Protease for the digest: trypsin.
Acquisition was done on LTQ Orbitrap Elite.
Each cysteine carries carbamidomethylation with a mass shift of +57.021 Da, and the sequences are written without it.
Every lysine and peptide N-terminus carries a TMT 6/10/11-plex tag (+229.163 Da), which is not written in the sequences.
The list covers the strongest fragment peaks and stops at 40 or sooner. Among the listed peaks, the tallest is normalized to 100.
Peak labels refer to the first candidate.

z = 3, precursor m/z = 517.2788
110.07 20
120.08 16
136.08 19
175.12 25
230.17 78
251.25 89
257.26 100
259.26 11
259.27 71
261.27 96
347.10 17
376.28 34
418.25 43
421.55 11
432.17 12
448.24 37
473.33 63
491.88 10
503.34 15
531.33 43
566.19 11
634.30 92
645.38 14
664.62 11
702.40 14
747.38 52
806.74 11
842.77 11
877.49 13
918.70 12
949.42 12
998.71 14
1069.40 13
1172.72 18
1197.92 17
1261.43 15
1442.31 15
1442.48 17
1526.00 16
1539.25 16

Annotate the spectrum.
175.12 is y1 +R, 448.24 is y3 +CI, 634.30 is y5 +AD, 747.38 is y6 +L, 418.25 is b2 +TS, 531.33 is b3 +L, 645.38 is b4 +N, 702.40 is b5 +G, 503.34 is a3, 347.10 is int(ADC), 230.17 is tag ion

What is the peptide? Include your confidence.
TSLNGTLADCIR
Match confidence: 99%

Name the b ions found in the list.
b2, b3, b4 and b5.

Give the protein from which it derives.
Arginine kinase (MGAL_10B039074, A0A8B6G3L2), residues 60 to 71.

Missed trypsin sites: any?
No missed cleavages.

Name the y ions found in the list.
y1, y3, y5 and y6.